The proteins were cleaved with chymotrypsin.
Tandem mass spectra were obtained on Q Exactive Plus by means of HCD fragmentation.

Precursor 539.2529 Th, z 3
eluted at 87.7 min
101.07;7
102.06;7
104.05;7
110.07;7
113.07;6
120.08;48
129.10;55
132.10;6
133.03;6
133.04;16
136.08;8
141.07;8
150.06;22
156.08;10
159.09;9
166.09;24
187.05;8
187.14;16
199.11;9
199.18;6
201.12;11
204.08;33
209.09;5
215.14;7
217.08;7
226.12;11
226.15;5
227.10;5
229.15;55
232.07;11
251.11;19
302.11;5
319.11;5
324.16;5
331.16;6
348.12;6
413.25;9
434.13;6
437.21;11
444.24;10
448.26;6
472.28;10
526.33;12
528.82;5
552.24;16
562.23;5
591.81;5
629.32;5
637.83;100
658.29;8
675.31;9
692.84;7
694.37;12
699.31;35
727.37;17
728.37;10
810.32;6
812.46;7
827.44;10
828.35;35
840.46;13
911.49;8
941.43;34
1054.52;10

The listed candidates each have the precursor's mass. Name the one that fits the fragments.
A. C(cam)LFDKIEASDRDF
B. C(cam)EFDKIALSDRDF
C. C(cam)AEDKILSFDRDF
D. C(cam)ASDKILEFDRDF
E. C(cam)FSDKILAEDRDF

Answer: D

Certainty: confident
Ion assignments: 102.06 imm E; 120.08 imm F; 133.04 a1; 166.09 y1; 204.08 a2; 232.07 b2; 319.11 b3; 331.16 internal-SDK; 434.13 b4; 437.21 y3; 444.24 internal-SDKI; 552.24 y4; 562.23 b5; 591.81 y9^2; 658.29 b6-NH3; 675.31 b6; 692.84 y11^2; 699.31 y5; 828.35 y6; 941.43 y7; 1054.52 y8